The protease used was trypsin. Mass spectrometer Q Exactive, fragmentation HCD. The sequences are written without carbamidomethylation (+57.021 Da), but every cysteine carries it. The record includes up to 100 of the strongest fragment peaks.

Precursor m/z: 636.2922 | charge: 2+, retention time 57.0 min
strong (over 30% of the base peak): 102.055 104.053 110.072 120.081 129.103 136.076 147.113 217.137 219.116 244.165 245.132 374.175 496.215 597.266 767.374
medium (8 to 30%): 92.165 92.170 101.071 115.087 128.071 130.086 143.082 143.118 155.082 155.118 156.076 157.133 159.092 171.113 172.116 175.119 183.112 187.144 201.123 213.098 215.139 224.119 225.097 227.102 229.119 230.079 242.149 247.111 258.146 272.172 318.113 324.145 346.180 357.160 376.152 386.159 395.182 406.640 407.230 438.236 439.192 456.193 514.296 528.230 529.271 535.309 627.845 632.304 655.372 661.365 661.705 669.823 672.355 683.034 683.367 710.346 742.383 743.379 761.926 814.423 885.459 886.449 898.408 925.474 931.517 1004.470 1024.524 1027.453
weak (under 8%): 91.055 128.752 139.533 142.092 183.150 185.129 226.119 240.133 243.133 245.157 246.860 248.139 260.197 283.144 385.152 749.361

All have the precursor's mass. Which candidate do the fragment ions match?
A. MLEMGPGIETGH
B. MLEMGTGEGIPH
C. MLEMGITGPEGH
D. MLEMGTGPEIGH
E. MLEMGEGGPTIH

Answer: C
Per candidate, the matched b and y ions number 8 for A, 7 for B, 11 for C, 8 for D and 7 for E.

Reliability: 0.99
Labelled peaks: E immonium = 102.055 | M immonium = 104.053 | H immonium = 110.072 | y1 = 156.076 | y2 = 213.098 | a2 = 217.137 | b2 = 245.132 | internal EMG = 318.113 | a3 = 346.180 | b3 = 374.175 | y4 = 439.192 | y5 = 496.215 | y6 = 597.266 | y7 = 710.346 | y8-H2O = 749.361 | y8 = 767.374 | y9 = 898.408 | y10 = 1027.453